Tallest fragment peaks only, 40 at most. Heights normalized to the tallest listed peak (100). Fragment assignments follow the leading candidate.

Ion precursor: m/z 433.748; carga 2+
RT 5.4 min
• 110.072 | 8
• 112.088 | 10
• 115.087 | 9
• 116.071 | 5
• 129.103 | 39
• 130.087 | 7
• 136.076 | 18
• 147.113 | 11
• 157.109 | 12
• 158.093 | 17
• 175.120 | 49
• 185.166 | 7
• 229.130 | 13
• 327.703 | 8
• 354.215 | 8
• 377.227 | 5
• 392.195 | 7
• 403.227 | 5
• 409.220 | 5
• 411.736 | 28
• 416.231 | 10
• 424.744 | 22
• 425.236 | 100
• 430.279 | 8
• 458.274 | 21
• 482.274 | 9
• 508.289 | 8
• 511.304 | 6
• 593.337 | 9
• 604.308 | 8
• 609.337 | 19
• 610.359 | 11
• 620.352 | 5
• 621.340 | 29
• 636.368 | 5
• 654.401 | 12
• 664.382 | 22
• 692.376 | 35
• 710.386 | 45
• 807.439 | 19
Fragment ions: 425.236 -> p-NH3 2+, 175.120 -> y1, 710.386 -> y6, 692.376 -> b6, 621.340 -> b5, 424.744 -> p-H2O 2+, 664.382 -> a6, 458.274 -> b4, 609.337 -> y5, 136.076 -> imm. Y, 158.093 -> y1-NH3, 229.130 -> y2-NH3, 157.109 -> y1-H2O, 112.088 -> imm. R-NH3, 604.308 -> b5-NH3, 508.289 -> y4, 430.279 -> a4, 392.195 -> y3-NH3, 409.220 -> y3
Call: RTTVYAR
Conf.: 99%
Elemental formula: C37H63N13O11
Theoretical neutral mass: 865.4770 Da
Matched intensity: 66%
Bond coverage: 6 of 6
Taxon: Acididesulfobacillus acetoxydans
Precursor neutral mass: 865.481 Da
Stretches of unproven order: none

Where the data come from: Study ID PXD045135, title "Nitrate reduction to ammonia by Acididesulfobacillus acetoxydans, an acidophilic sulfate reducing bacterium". Sample: Acididesulfobacillus acetoxydans. Conditions of this sample: strain: DSM 29876; material: cells; medium: anoxic basal medium with glycerol and yeast extract; time: mid-exponential phase; treatment: nitrate as electron acceptor (20 mM nitrate). Digestion protease: trypsin. The mass spectrometer used was Orbitrap Exploris 480, with HCD as the fragmentation method.